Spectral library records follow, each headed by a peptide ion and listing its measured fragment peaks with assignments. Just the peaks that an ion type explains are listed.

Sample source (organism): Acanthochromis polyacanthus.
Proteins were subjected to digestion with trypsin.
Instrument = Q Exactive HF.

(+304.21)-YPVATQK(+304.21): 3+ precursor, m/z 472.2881
101.071 | 6 = Q immonium
136.076 | 12 = Y immonium
145.098 | 5 = AT-CO internal
155.082 | 3 = AT-H2O internal
169.133 | 13 = PV-CO internal
173.092 | 5 = AT internal
197.129 | 9 = PV internal
230.113 | 5 = TQ internal
268.166 | 5 = PVA internal
305.210 | 16 = intact tag
440.278 | 11 = a1
451.316 | 34 = y1
468.273 | 100 = b1
561.362 | 2 = y2-H2O
562.350 | 11 = y2-NH3
579.373 | 7 = y2
636.398 | 5 = a3
664.396 | 13 = b3
680.422 | 6 = y3
733.446 | 3 = y4-H2O
735.434 | 4 = b4
751.460 | 4 = y4
Reliability: secure

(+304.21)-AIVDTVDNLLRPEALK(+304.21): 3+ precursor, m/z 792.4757
305.210 | 30 = intact tag
348.251 | 9 = a1
376.247 | 100 = b1
451.316 | 37 = y1
461.334 | 10 = a2
489.334 | 44 = b2
588.397 | 10 = b3
635.436 | 11 = y3
703.427 | 23 = b4
786.470 | 3 = y11++
804.474 | 3 = b5
861.537 | 18 = y5
1000.595 | 5 = y15++
1018.561 | 15 = b7
1357.857 | 3 = y9
Reliability: secure

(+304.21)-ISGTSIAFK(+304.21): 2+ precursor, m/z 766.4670
305.210 | 67 = intact tag
390.302 | 16 = a1
418.294 | 100 = b1
451.316 | 81 = y1
505.326 | 11 = b2
598.385 | 15 = y2
669.423 | 16 = y3
732.418 | 10 = b5-H2O
750.432 | 12 = b5
863.516 | 11 = b6
934.549 | 16 = b7
1081.621 | 11 = b8
1114.640 | 36 = y8
Reliability: secure

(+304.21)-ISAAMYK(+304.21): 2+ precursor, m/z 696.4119
136.076 | 19 = Y immonium
305.210 | 58 = intact tag
390.298 | 23 = a1
418.294 | 100 = b1
451.316 | 58 = y1
487.317 | 14 = b2-H2O
505.326 | 21 = b2
548.372 | 7 = a3
576.367 | 22 = b3
614.383 | 19 = y2
647.399 | 36 = b4
745.423 | 12 = y3
778.442 | 24 = b5
816.457 | 12 = y4
941.509 | 12 = b6
974.519 | 32 = y6
Reliability: secure

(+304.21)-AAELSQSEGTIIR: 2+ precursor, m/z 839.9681
112.087 | 8 = R-NH3 immonium
158.092 | 8 = y1-NH3
175.119 | 69 = y1
271.177 | 7 = y2-NH3
288.202 | 8 = y2
305.210 | 28 = intact tag
348.253 | 9 = a1
376.246 | 91 = b1
447.283 | 32 = b2
559.356 | 30 = y5
576.326 | 44 = b3
689.410 | 18 = b4
775.430 | 13 = y7
831.447 | 6 = parent-NH3++
886.473 | 7 = y8-NH3
903.496 | 8 = y8
990.519 | 26 = y9
1103.605 | 27 = y10
1120.575 | 6 = b8
1232.651 | 21 = y11
1260.645 | 6 = b10-H2O
1261.605 | 11 = b10-NH3
1303.685 | 43 = y12
1374.715 | 100 = b11-NH3
Reliability: secure

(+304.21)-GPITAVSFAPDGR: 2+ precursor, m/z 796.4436
112.087 | 7 = R-NH3 immonium
158.094 | 8 = y1-NH3
175.119 | 42 = y1
232.140 | 100 = y2
305.210 | 23 = intact tag
362.231 | 55 = b1
427.193 | 11 = y4-NH3
444.217 | 11 = y4
515.259 | 7 = y5
544.375 | 7 = a3
572.370 | 10 = b3
673.417 | 6 = b4
744.455 | 8 = b5
749.352 | 11 = y7
843.525 | 8 = b6
848.430 | 7 = y8
919.476 | 8 = y9
1020.508 | 11 = y10
1230.643 | 24 = y12
Reliability: secure